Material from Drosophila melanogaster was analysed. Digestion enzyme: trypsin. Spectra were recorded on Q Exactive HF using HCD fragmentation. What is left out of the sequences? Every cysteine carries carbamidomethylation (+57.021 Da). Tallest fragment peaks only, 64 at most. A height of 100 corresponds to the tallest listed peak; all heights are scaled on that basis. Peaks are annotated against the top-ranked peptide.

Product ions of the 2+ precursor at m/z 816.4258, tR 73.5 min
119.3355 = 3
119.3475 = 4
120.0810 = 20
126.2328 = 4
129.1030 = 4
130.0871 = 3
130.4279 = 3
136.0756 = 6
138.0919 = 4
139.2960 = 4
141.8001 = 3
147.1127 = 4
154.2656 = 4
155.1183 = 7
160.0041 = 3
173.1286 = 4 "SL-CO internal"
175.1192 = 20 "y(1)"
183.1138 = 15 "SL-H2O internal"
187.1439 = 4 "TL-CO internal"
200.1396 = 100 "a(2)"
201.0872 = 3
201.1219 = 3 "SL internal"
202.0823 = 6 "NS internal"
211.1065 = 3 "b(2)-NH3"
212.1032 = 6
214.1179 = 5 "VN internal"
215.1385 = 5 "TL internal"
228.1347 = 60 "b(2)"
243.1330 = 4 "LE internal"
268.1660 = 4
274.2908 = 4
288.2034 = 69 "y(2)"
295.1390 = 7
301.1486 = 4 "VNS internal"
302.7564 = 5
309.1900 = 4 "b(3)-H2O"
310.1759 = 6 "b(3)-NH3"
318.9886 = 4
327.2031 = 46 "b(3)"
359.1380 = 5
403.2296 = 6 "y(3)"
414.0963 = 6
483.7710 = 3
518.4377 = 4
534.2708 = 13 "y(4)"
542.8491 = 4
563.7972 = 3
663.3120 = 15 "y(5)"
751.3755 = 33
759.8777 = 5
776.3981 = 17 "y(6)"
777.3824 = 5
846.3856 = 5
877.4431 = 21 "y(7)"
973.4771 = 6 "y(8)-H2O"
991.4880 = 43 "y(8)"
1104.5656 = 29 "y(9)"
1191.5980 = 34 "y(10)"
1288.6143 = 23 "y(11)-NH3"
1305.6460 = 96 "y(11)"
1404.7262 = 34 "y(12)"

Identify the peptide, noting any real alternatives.
NLVNSLNTLEMDLR
Certainty: secure